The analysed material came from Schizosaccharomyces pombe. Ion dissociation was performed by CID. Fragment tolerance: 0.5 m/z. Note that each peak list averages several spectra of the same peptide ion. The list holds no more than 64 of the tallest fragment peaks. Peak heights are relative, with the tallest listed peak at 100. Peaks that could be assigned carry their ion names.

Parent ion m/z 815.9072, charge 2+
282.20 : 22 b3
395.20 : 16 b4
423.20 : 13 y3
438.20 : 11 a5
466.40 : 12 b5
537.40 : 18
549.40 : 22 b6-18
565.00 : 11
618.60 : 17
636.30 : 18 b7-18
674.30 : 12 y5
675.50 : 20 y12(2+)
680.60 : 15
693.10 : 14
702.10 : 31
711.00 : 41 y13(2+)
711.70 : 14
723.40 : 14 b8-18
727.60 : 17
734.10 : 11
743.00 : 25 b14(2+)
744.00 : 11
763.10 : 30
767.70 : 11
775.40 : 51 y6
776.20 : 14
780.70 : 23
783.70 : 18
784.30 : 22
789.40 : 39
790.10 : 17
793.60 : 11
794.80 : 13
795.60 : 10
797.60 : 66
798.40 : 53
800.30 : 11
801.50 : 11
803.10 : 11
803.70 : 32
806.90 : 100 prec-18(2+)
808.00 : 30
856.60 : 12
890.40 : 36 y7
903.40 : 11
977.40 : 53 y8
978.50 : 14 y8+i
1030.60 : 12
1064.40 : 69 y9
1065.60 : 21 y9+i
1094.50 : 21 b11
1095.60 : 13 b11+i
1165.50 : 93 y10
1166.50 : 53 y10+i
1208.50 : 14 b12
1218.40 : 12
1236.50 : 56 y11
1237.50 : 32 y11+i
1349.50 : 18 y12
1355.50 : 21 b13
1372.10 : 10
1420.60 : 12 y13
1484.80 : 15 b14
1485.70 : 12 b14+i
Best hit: PIALATSSDTHNFEK (high)
Chemical formula: C71H111N19O25
Explained intensity: 59%
From protein: Putative uncharacterized hydrolase C1020.07 (SPCC1020.07, O59760)
Residues: 104-118
Organism: Schizosaccharomyces pombe
Order taken from the database: P1-I2